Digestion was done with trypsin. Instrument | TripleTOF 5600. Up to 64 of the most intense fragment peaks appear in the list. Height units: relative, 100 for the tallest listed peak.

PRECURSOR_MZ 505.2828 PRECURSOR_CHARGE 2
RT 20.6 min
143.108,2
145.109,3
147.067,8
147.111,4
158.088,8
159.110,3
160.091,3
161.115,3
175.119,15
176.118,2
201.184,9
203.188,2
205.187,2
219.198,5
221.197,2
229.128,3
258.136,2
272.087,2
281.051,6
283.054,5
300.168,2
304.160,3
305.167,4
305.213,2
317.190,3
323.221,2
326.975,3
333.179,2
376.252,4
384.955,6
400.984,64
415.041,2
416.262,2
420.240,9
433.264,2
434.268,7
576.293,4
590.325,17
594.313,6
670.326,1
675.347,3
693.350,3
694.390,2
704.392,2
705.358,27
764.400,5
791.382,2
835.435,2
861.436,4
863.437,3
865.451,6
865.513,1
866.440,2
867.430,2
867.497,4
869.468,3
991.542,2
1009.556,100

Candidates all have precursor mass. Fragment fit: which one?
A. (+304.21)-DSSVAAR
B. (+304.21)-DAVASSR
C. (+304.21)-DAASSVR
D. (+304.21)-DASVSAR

A. b and y ions matched in the spectrum: 8 for A, 4 for B, 4 for C and 5 for D.

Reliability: probable, 95%
Identified fragments:
175.119: y1
317.190: y3
416.262: y4
590.325: y6
420.240: b1
594.313: b3
764.400: b5
835.435: b6
229.128: y2-17
300.168: y3-17
576.293: b3-18
1009.556: precursor
305.213: tag ion